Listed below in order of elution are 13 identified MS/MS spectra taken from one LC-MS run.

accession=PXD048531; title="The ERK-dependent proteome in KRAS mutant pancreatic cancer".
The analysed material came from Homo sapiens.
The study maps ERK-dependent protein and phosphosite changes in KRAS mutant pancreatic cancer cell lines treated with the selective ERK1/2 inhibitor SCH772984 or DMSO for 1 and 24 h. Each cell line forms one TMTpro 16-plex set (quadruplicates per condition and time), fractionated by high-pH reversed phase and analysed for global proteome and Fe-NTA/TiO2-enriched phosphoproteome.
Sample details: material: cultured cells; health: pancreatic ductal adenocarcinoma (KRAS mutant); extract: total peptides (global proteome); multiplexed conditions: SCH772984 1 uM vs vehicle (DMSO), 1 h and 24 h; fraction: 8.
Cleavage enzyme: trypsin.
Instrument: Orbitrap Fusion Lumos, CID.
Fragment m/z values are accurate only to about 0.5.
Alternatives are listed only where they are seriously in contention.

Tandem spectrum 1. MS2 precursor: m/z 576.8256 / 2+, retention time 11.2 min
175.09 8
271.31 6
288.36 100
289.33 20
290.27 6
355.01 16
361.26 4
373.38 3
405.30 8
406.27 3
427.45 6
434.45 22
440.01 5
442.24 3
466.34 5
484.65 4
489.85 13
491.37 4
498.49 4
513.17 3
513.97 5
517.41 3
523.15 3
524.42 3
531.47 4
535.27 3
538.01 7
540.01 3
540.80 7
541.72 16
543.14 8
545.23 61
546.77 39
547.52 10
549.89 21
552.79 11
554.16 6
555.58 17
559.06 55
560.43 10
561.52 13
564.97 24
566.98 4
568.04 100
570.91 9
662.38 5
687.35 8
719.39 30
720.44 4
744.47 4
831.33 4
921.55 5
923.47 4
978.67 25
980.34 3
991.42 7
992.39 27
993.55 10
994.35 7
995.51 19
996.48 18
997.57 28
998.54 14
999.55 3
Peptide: [TMTpro]-EGPVGPHR
Match probability: 98%
Mods: a TMTpro tag on the N-terminus | Monoisotopic mass: 1151.6372 Da | Protein: Zinc finger protein 687 (ZNF687, Q8N1G0) | Measured neutral mass: 1151.637 Da | Stretches of unproven order: P3-V4, P6-H7
Interpreted peaks:
p-18^2+ 568.04
y7 719.39
b7 978.67
b1 434.45
b7^2+ 489.85
a3 560.43
b4 687.35
y1 175.09
y4 466.34
y6 662.38
b2 491.37
y7 13C 720.44
b5 744.47

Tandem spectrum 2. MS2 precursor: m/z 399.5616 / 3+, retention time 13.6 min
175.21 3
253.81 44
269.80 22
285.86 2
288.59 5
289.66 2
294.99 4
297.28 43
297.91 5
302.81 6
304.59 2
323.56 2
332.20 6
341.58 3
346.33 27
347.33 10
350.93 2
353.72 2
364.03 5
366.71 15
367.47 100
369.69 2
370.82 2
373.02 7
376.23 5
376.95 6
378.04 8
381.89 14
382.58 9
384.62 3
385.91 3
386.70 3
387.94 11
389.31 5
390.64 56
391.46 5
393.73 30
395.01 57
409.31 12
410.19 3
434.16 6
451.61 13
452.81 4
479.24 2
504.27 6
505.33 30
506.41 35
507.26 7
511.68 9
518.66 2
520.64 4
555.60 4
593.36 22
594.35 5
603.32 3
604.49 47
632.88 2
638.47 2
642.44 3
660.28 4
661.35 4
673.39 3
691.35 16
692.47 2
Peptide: [TMTpro]-EAVSPPHR
Match probability: 99%
Mods: a TMTpro tag on the N-terminus | Monoisotopic mass: 1195.6634 Da | Protein: Phosphatidate cytidylyltransferase 1 (CDS1, Q92903) | Measured neutral mass: 1195.663 Da | Stretches of unproven order: P6-H7
Interpreted peaks:
b5^2+ 395.01
b3 604.49
y4^2+ 253.81
y5^2+ 297.28
y4 506.41
p-18^3+ 393.73
b2 505.33
b4^2+ 346.33
y5 593.36
b4 691.35
y3 409.31
y7^2+ 382.58
b7^2+ 511.68
y4 13C 507.26
y5 13C 594.35
y1 175.21
y3 13C 410.19

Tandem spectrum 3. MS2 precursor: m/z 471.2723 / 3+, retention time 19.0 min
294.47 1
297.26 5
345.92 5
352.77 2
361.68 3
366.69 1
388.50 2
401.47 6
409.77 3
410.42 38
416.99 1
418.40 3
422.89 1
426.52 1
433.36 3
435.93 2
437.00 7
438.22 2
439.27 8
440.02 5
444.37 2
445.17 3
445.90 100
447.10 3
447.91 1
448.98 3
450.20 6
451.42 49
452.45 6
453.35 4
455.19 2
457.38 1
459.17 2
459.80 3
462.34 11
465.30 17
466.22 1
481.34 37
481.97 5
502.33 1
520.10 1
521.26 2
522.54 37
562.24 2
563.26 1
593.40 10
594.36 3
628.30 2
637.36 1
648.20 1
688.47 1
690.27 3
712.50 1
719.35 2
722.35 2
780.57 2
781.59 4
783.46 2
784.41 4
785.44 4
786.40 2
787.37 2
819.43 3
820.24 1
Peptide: [TMTpro]-QEQEAAK[TMTpro]
Match probability: 99%
Mods: a TMTpro tag on the N-terminus and a TMTpro tag on K7 | Monoisotopic mass: 1410.7964 Da | Protein: Cysteine--tRNA ligase, cytoplasmic (CARS1, P49589) | Measured neutral mass: 1410.795 Da | Stretches of unproven order: Q1-E2, Q3-E4
Interpreted peaks:
b5^2+ 445.90
y1 451.42
b4^2+ 410.42
y2 522.54
b6^2+ 481.34
p-18^3+ 465.30
y3 593.40
y1 13C 452.45
b4 819.43
y3 13C 594.36
b2 562.24
b4 13C 820.24

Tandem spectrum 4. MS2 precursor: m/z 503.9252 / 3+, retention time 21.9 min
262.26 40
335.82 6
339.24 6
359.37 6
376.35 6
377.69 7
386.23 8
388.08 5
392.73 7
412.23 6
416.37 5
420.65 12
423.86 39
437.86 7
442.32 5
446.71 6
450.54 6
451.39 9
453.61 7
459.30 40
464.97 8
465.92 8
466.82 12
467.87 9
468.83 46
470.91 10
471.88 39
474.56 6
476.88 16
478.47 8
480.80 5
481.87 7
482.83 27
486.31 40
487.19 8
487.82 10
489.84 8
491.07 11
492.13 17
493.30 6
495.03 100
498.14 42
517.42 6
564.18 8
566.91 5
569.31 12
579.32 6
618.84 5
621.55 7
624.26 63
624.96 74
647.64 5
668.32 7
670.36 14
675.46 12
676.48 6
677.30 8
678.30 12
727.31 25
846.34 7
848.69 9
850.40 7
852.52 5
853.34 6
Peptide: [TMTpro]-DGSYLTQHER
Match probability: 95%
Mods: a TMTpro tag on the N-terminus | Monoisotopic mass: 1508.7544 Da | Protein: Zinc finger protein 329 (ZNF329, Q86UD4) | Measured neutral mass: 1508.754 Da | Stretches of unproven order: D1-G2, Q7-E9
Interpreted peaks:
p-18^3+ 498.14
y6^3+ 262.26
b2-18 459.30
b4 727.31
y5 670.36
b5^2+ 420.65
y4 569.31
b3 564.18
b9^2+ 668.32
y5^2+ 335.82
y8^2+ 517.42

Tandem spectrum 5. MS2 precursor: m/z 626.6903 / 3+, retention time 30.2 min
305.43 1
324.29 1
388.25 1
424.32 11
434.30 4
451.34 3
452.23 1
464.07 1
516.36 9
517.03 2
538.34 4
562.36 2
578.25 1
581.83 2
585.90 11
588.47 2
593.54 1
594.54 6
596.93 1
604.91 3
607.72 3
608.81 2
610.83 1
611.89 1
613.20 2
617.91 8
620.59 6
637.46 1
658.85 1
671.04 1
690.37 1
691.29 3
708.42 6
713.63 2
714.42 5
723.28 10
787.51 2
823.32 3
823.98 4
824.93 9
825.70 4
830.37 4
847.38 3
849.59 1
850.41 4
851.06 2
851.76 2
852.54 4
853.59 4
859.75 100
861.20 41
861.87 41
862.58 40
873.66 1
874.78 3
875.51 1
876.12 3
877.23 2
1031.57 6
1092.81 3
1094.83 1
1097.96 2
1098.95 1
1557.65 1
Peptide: [TMTpro]-EQERPPEAVSK[TMTpro]
Match probability: 99%
Mods: a TMTpro tag on the N-terminus and a TMTpro tag on K11 | Monoisotopic mass: 1877.0504 Da | Protein: Nuclear speckle splicing regulatory protein 1 (NSRP1, Q9H0G5) | Measured neutral mass: 1877.049 Da | Stretches of unproven order: P5-E7, A8-V9
Interpreted peaks:
b4^2+ 424.32
b7^2+ 585.90
y10^2+ 723.28
y7^2+ 516.36
y8^2+ 594.54
y4 708.42
y7 1031.57
y2 538.34
b4-17 830.37
b3 691.29
y1 451.34
b4 847.38
b2 562.36
y1 13C 452.23

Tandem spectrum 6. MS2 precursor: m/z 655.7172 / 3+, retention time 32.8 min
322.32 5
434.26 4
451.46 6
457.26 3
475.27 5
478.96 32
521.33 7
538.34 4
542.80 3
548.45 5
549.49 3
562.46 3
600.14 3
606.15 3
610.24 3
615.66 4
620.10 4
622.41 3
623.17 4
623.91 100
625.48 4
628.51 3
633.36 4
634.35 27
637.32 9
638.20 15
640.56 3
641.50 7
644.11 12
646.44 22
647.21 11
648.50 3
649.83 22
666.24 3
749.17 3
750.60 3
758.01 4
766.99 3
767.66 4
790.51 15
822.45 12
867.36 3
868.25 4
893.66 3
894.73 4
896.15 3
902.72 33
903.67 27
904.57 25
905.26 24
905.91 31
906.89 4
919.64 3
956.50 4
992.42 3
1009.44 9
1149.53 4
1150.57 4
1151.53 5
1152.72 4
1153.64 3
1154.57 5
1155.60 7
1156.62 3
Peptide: [TMTpro]-ALRPVDQNTQSK[TMTpro]
Match probability: 99%
Mods: a TMTpro tag on the N-terminus and a TMTpro tag on K12 | Monoisotopic mass: 1964.1300 Da | Protein: Histone-lysine N-methyltransferase, H3 lysine-36 specific (NSD1, Q96L73) | Measured neutral mass: 1964.130 Da | Stretches of unproven order: A1-D6, N8-Q10
Interpreted peaks:
b6^2+ 478.96
p-18^3+ 649.83
y6 1009.44
y1 451.46
b11^2+ 758.01
b6 956.50
y2 538.34
b7^2+ 542.80
y3-18 648.50

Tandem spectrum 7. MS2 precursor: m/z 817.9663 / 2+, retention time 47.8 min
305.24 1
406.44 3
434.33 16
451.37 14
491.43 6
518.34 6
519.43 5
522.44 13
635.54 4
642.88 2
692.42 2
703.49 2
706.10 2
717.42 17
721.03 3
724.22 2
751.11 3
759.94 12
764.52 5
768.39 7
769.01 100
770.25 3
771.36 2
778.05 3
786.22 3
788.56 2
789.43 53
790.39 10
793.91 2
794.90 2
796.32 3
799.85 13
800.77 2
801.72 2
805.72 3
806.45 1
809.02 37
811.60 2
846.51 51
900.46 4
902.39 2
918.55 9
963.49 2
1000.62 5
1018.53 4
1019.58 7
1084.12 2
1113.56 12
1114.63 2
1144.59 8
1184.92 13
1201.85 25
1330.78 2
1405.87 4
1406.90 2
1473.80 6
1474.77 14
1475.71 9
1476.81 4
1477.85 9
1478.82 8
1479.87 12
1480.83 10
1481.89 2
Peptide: [TMTpro]-EGPEEPGLAK[TMTpro]
Match probability: 99%
Mods: a TMTpro tag on the N-terminus and a TMTpro tag on K10 | Monoisotopic mass: 1633.9172 Da | Protein: Protein FAM83H (FAM83H, Q6ZRV2) | Measured neutral mass: 1633.918 Da | Stretches of unproven order: P3-E4
Interpreted peaks:
y5 789.43
b5 846.51
p-18^2+ 809.02
y9 1201.85
b4 717.42
b1 434.33
y1 451.37
y2 522.44
b8 1113.56
y5 13C 790.39
y6 918.55
y8 1144.59
b2 491.43
b7 1000.62
y3 635.54
y6-18 900.46
a1 406.44
y4 692.42
b8 13C 1114.63

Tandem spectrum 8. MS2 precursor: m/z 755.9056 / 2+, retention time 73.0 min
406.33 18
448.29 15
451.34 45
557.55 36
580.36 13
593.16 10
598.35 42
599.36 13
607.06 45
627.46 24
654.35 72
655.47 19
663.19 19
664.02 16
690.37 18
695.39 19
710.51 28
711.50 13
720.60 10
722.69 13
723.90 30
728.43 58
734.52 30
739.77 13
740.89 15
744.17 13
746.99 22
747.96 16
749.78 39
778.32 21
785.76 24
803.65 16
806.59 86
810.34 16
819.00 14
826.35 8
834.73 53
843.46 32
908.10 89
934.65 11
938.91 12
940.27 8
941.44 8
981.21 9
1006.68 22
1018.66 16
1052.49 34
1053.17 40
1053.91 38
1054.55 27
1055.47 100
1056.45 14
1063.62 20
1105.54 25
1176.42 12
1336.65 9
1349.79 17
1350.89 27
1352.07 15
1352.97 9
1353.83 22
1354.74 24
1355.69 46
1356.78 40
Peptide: [TMTpro]-TVGQLMELC[Carbamidomethyl]R
Match probability: 90%
Mods: a TMTpro tag on the N-terminus and carbamidomethylation on C9 | Monoisotopic mass: 1509.7968 Da | Protein: Ectodysplasin-A receptor-associated adapter protein (EDARADD, Q8WWZ3) | Measured neutral mass: 1509.797 Da | Stretches of unproven order: G3-Q4, L8-C9
Interpreted peaks:
y9 1105.54
y8 1006.68
p-18^2+ 746.99
b7 1063.62
b4 690.37
b1 406.33
b5 803.65
y3 448.29
b6 934.65
b9 1336.65

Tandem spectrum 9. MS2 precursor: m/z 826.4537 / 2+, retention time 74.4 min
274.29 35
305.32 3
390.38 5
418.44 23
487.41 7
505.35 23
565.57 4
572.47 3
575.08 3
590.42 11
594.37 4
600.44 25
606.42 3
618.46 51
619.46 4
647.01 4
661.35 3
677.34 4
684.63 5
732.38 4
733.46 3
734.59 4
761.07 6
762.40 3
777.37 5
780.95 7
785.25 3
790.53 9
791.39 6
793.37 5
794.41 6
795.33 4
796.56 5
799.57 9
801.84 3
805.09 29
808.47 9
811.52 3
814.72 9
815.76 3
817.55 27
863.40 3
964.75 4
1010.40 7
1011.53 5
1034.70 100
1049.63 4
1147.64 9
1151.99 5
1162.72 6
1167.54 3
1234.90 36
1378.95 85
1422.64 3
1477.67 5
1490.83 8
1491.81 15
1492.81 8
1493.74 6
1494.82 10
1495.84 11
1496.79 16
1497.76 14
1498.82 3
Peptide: [TMTpro]-LSIPC[Carbamidomethyl]SSITDVR
Match probability: 99%
Mods: a TMTpro tag on the N-terminus and carbamidomethylation on C5 | Monoisotopic mass: 1650.8935 Da | Protein: SH2B adapter protein 1 (SH2B1, Q9NRF2) | Measured neutral mass: 1650.893 Da | Stretches of unproven order: P4-S7, T9-D10, V11-R12
Interpreted peaks:
y9 1034.70
b10 1378.95
b3 618.46
y11 1234.90
y2 274.29
p-18^2+ 817.55
b3-18 600.44
b2 505.35
b1 418.44
a3 590.42
y10 1147.64
b2-18 487.41
b8 1162.72
a1 390.38
b3 13C 619.46
b7 1049.63

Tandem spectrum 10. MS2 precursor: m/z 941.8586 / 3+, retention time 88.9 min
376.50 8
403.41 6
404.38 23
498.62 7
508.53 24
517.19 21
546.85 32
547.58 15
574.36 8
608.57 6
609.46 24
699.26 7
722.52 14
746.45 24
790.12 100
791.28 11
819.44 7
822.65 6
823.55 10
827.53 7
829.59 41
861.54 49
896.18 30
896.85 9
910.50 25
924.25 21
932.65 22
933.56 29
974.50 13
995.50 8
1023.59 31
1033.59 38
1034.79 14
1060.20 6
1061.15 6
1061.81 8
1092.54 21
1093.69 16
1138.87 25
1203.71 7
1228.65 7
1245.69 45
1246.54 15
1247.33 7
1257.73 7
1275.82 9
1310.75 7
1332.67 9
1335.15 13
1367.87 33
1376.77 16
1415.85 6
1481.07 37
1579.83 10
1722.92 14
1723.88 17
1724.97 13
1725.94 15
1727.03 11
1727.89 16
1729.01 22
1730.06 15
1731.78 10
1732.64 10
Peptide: [TMTpro]-LSSLNLTPDPEMEPPPK[TMTpro]PPR
Match probability: 90%
Mods: a TMTpro tag on the N-terminus and a TMTpro tag on K17 | Monoisotopic mass: 2822.5497 Da | Protein: [F-actin]-monooxygenase MICAL1 (MICAL1, Q8TDZ2) | Measured neutral mass: 2822.554 Da | Stretches of unproven order: L1-L4, P8-D9, P10-E13, P15-R20
Interpreted peaks:
y11^2+ 790.12
b9 1245.69
b7 1033.59
y7^2+ 546.85
y13^2+ 896.18
b6 932.65
y7 1092.54
y7 13C 1093.69
b9 13C 1246.54
b7 13C 1034.79
b13 13C 1732.64
b13 1731.78
b3-18 574.36
y6 995.50
b5 819.44
y6^2+ 498.62
y16^2+ 1060.20

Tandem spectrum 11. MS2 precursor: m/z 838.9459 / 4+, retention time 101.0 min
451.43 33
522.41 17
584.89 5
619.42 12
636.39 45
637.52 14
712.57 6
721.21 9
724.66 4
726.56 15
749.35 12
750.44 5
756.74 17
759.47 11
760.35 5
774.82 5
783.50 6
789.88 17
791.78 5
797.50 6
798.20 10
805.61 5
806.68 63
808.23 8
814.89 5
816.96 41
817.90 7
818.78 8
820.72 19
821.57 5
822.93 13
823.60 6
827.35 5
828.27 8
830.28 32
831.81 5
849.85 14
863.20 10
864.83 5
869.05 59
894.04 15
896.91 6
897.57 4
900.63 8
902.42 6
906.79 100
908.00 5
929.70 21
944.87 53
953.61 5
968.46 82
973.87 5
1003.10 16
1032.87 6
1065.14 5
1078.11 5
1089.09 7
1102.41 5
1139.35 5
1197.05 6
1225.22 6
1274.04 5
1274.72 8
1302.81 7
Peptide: [TMTpro]-HLVGGERDPM[Oxidation]NLFAFGDVDGVGINAK[TMTpro]
Match probability: 99%
Mods: a TMTpro tag on the N-terminus, oxidation on M10 and a TMTpro tag on K26 | Monoisotopic mass: 3351.7531 Da | Protein: NHL repeat-containing protein 2 (NHLRC2, Q8NBF2) | Measured neutral mass: 3351.754 Da | Stretches of unproven order: H1-E6, R7-D8, P9-L12, G16-D17
Interpreted peaks:
b23^3+ 906.79
b25^3+ 968.46
y5 806.68
b22^3+ 869.05
b24^3+ 944.87
y3 636.39
b20^3+ 816.96
y1 451.43
b14^2+ 929.70
b12^2+ 820.72
y2 522.41
b15^2+ 1003.10
b17^3+ 726.56
b13^2+ 894.04
y3 13C 637.52
b21^3+ 849.85
y3-17 619.42
y4 749.35
b18^3+ 759.47
b19^3+ 798.20
y23^3+ or b23-18^3+ 900.63
b22^2+ 1302.81
b17^2+ 1089.09
b8^2+ 584.89
b6 897.57

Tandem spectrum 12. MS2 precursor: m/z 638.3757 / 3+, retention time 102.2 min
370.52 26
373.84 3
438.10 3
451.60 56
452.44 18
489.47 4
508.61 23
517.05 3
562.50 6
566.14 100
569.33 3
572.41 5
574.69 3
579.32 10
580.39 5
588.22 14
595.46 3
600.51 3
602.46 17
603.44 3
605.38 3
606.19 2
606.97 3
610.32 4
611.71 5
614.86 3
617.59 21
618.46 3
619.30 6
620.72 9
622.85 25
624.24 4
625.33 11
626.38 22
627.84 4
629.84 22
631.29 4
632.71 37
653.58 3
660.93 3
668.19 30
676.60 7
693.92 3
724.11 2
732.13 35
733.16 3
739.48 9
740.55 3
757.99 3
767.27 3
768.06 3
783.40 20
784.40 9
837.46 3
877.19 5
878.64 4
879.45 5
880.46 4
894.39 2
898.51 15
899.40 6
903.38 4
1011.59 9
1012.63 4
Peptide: [TMTpro]-ALLHYLDFGQK[TMTpro]
Match probability: 99%
Mods: a TMTpro tag on the N-terminus and a TMTpro tag on K11 | Monoisotopic mass: 1912.1068 Da | Protein: Probable ATP-dependent RNA helicase DHX34 (DHX34, Q14147) | Measured neutral mass: 1912.105 Da | Stretches of unproven order: A1-L2, F8-G9
Interpreted peaks:
b7^2+ 566.14
b5^2+ 451.60
p-18^3+ 632.71
b10^2+ 732.13
b9^2+ 668.19
b4^2+ 370.52
b6^2+ 508.61
y4 783.40
b3 602.46
y5 898.51
y7^2+ 588.22
y2 579.32
b4 739.48
y6 1011.59
y4 13C 784.40
y5 13C 899.40
y6 13C 1012.63
b2 489.47
b3 13C 603.44
b4 13C 740.55

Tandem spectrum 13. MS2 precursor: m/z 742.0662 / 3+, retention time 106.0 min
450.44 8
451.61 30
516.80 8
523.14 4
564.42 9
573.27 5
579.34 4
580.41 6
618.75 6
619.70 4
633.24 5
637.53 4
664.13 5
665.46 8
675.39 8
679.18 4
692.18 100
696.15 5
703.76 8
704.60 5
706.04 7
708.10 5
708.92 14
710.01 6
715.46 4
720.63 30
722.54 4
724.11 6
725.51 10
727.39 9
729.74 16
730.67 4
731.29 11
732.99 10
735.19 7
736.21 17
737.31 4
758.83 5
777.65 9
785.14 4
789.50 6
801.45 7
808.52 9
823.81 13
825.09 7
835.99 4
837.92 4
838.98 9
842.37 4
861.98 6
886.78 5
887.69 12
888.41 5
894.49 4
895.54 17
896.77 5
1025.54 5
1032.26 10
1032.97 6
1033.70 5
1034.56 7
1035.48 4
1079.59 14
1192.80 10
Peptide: [TMTpro]-LSQAFIDLHSAGNMLFR
Match probability: 99%
Mods: a TMTpro tag on the N-terminus | Monoisotopic mass: 2223.1795 Da | Protein: E3 ubiquitin-protein ligase RNF213 (RNF213, Q63HN8) | Measured neutral mass: 2223.177 Da | Stretches of unproven order: L1-D7, A11-R17
Interpreted peaks:
y8 or b14^2+ 895.54
b7 1079.59
b10^2+ 708.92
b8 1192.80
y10-18^2+ 564.42
y7 808.52
b9^2+ 665.46
y9^2+ 516.80